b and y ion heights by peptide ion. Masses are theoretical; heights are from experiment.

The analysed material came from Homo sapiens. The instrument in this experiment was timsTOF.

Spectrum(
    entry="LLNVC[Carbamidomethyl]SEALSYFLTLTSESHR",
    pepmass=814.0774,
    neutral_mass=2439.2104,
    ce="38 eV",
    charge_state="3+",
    mz=np.array([227.175,341.218,399.210,415.212,440.287,528.253,595.812,600.317,615.284,677.344,716.332,777.402,812.920,816.392,829.416,877.441,887.429,920.957,930.464,1000.513,1000.973,1043.548,1050.507,1087.545,1107.528,1190.616,1250.609,1397.677,1440.712]),
    intensity=np.array([48,95,49,65,46,39,68,20,52,66,58,51,72,63,73,61,22,47,100,39,88,33,37,43,37,28,26,20,28]),
    label=["b2","b3","y3","y7^2+","b4","y4","y10^2+","b5","y5","y11^2+","y6","y13^2+","y14^2+","b7","y7","y15^2+","b8","y16^2+","y8","b9","y17^2+","y9","y18^2+","b10","y19^2+","y10","b11","b12","y12"]
)

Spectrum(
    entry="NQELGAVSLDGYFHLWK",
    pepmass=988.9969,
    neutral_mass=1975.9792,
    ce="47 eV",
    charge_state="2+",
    mz=np.array([243.109,333.192,372.151,485.235,542.257,583.335,613.294,712.362,730.404,799.394,912.479,950.488,1027.505,1065.515,1178.599,1265.631,1364.700,1435.737,1492.758]),
    intensity=np.array([57,75,100,43,53,27,62,83,31,35,16,14,24,23,42,40,35,40,40]),
    label=["b2","y2","b3","b4","b5","y4","b6","b7","y5","b8","b9","y7","b10","y8","y9","y10","y11","y12","y13"]
)

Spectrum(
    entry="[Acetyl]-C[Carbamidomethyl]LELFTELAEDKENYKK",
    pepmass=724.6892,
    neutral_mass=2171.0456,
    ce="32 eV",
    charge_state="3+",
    mz=np.array([275.208,316.133,445.175,527.264,558.259,562.783,681.357,683.846,705.328,734.370,807.904,864.446,867.898,924.479,928.967,985.509,1013.477,1053.521,1237.642]),
    intensity=np.array([100,67,57,31,79,77,40,78,70,41,73,36,57,27,79,74,29,29,64]),
    label=["y2","b2","b3","y8^2+","b4","y9^2+","y5","y11^2+","b5","y12^2+","y13^2+","y14^2+","b14^2+","y7","y15^2+","y16^2+","b16^2+","y8","y10"]
)

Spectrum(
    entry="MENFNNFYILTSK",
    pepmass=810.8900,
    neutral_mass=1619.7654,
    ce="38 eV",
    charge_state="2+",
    mz=np.array([261.090,335.193,375.133,448.277,522.202,561.361,636.245,724.424,750.288,871.492,897.356,985.535,1060.419,1099.578,1173.503,1246.647,1286.587,1360.690]),
    intensity=np.array([27,42,35,100,34,63,36,42,31,31,17,33,22,37,51,26,28,30]),
    label=["b2","y3","b3","y4","b4","y5","b5","y6","b6","y7","b7","y8","b8","y9","b9","y10","b10","y11"]
)

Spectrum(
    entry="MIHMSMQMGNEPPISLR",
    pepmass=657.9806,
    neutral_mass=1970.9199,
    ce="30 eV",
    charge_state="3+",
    mz=np.array([293.190,341.716,406.237,488.319,585.372,645.759,682.425,859.362,925.510,982.532,990.403,1161.467,1290.510]),
    intensity=np.array([100,99,59,69,26,38,47,48,20,28,28,61,34]),
    label=["y5^2+","y6^2+","y7^2+","y4","y5","b11^2+","y6","b7","y8","y9","b8","b10","b11"]
)

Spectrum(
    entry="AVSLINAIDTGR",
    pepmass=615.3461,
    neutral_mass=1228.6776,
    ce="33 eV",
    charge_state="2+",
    mz=np.array([258.145,333.188,371.229,448.215,484.313,561.299,598.356,632.336,669.393,746.379,859.463,972.547,1059.579]),
    intensity=np.array([7,21,22,13,24,13,16,31,12,100,35,7,19]),
    label=["b3","y3","b4","y4","b5","y5","b6","y6","b7","y7","y8","y9","y10"]
)

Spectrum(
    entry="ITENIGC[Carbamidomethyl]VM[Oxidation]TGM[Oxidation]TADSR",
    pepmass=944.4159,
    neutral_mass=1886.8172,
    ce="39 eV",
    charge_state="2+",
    mz=np.array([262.151,344.182,377.178,458.225,549.263,571.309,628.330,696.298,753.320,854.367,887.429,1001.403,1034.464,1100.471,1135.512,1260.502,1317.523]),
    intensity=np.array([85,66,31,47,91,51,64,31,62,100,45,40,44,47,53,38,35]),
    label=["y2","b3","y3","b4","y5","b5","b6","y6","y7","y8","b8","y9","b9","y10","b10","y11","y12"]
)

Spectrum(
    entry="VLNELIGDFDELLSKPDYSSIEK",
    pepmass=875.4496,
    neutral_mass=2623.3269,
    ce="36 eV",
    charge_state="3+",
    mz=np.array([327.203,456.245,569.329,577.290,633.832,682.413,739.435,812.409,843.951,885.943,938.447,943.457,971.968,1028.510,1085.052,1153.573,1206.594,1266.658]),
    intensity=np.array([60,49,90,95,98,30,23,32,29,55,57,76,100,69,51,32,50,46]),
    label=["b3","b4","b5","y10^2+","y11^2+","b6","b7","y14^2+","b15^2+","y15^2+","y8","y16^2+","y17^2+","y18^2+","y19^2+","y10","y21^2+","y11"]
)

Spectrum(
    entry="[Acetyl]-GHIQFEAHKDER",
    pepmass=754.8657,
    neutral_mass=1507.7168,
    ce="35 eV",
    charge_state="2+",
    mz=np.array([304.162,478.241,754.352,755.379,825.389,1031.490,1205.570]),
    intensity=np.array([29,20,62,100,13,15,12]),
    label=["y2","b4","b6","y6","b7","y8","b10"]
)

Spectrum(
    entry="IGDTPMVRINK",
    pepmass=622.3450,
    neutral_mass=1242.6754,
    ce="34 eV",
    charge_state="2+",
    mz=np.array([286.140,387.187,760.450,857.503,958.550,1073.577]),
    intensity=np.array([51,87,68,58,100,57]),
    label=["b3","b4","y6","y7","y8","y9"]
)

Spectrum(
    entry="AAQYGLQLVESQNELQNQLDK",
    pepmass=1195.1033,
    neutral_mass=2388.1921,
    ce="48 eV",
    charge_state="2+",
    mz=np.array([262.140,375.224,434.203,491.225,503.282,604.309,617.325,732.367,745.384,845.452,858.468,944.520,987.511,1073.563,1101.553,1160.595,1229.612,1288.653,1316.644,1402.696,1544.755,1657.839]),
    intensity=np.array([88,36,76,70,55,66,44,19,78,100,90,47,89,68,50,55,36,24,72,45,33,19]),
    label=["y2","y3","b4","b5","y4","b6","y5","b7","y6","b8","y7","b9","y8","b10","y9","b11","y10","b12","y11","b13","y13","y14"]
)

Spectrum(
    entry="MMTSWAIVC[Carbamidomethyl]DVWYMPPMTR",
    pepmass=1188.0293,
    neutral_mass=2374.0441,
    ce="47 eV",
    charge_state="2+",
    mz=np.array([601.313,708.284,732.353,821.368,895.416,920.437,1081.496,1667.774]),
    intensity=np.array([94,100,47,72,78,39,62,50]),
    label=["y5","b6","y6","b7","y7","b8","y8","y13"]
)

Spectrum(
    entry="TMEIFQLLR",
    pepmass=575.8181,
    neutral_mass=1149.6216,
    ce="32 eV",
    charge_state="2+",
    mz=np.array([233.095,288.203,362.138,401.287,475.222,529.346,676.414,750.349,789.498,863.433,918.541,1049.581]),
    intensity=np.array([56,60,54,33,23,54,78,32,100,17,67,27]),
    label=["b2","y2","b3","y3","b4","y4","y5","b6","y6","b7","y7","y8"]
)

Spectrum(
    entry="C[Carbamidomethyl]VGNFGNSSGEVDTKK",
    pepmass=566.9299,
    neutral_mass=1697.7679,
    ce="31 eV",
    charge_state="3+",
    mz=np.array([275.208,317.128,360.200,376.255,431.171,475.743,491.282,532.765,561.275,578.239,590.351,634.810,635.261,719.393,720.342,749.304,776.415,836.336,863.447,950.479,1064.522,1121.543,1268.612]),
    intensity=np.array([26,37,46,27,43,64,37,48,66,20,24,60,41,32,100,30,58,43,71,33,21,29,13]),
    label=["y2","b3","y6^2+","y3","b4","y9^2+","y4","y10^2+","y11^2+","b5","y5","y12^2+","b6","y6","y14^2+","b7","y7","b8","y8","y9","y10","y11","y12"]
)